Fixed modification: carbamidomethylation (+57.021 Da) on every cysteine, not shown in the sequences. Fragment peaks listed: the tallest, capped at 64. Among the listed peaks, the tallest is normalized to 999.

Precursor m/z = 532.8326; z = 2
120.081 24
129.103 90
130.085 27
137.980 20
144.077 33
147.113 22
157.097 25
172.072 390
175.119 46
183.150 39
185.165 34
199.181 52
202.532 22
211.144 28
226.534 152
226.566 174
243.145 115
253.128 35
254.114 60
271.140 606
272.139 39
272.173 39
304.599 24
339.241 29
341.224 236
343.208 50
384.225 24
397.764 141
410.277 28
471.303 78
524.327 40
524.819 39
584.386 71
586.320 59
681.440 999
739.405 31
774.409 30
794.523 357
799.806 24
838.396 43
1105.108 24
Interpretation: NGVLPLKAPR (almost certain, 99%)
Theoretical neutral mass: 1063.6502 Da; Share of listed intensity explained: 80%; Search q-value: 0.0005; Specificity: one end was not made by the enzyme; Order not shown by the fragments: N1-G2
Peak assignments:
ion	m/z
y1	175.12
y2	272.17
y3	343.21
y4	471.30
y5	584.39
y6	681.44
y6 2+	341.22
y7	794.52
y7 2+	397.76
b2	172.07
b3	271.14
b4	384.23
b3-H2O	253.13
b3-NH3	254.11
a2	144.08
a3	243.15
int(GV-CO)	129.10
int(GV)	157.10
int(LP-CO)	183.15
int(LP)	211.14
int(PLK)	339.24
int(PLKA)	410.28

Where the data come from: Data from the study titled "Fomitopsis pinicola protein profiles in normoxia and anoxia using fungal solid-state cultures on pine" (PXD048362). The specimen is from Fomitopsis pinicola. Digestion of the proteins employed trypsin. Mass spectrometer used: Orbitrap Exploris 480.